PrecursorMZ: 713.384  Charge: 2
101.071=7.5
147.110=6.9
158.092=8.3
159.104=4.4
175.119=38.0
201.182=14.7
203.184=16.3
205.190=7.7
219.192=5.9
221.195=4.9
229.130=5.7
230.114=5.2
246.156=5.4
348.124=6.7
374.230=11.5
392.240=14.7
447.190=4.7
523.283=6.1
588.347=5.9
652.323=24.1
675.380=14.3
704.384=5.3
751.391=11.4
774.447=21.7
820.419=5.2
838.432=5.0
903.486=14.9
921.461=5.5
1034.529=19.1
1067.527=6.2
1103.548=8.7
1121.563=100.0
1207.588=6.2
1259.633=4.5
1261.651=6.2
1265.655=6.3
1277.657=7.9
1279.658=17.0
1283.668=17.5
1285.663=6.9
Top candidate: [+304.2054]-SMEVSTQLAR [99%]
Modified residues: an iTRAQ 8-plex tag on the N-terminus
Explained intensity: 47%
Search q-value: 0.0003
Observed mass: 1424.753 Da
Residues the ladder does not order: T6-Q7
Peak labels:
| m/z | ion |
|---|---|
| 175.12 | y1 |
| 652.32 | b3 |
| 774.45 | y7 |
| 1034.53 | y9 |
| 903.49 | y8 |
| 392.24 | b1 |
| 675.38 | y6 |
| 751.39 | b4 |
| 158.09 | y1-17 |
| 101.07 | immonium Q |
| 1067.53 | b7 |
| 523.28 | b2 |
| 588.35 | y5 |
| 229.13 | y2-17 |
| 921.46 | b6-18 |
| 246.16 | y2 |
| 704.38 | prec-18^2 |
| 230.11 | int(TQ) |
| 820.42 | b5-18 |
| 838.43 | b5 |
| 447.19 | int(MEVS) |

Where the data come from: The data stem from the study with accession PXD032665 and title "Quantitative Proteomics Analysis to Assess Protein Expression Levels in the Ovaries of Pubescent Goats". The sample was sourced from Capra hircus. Experimental condition: strain: Anhui white goat; material: ovary; itraq mix: prepubertal and pubertal ovaries. Digestion enzyme: trypsin. MS used: Q Exactive HF.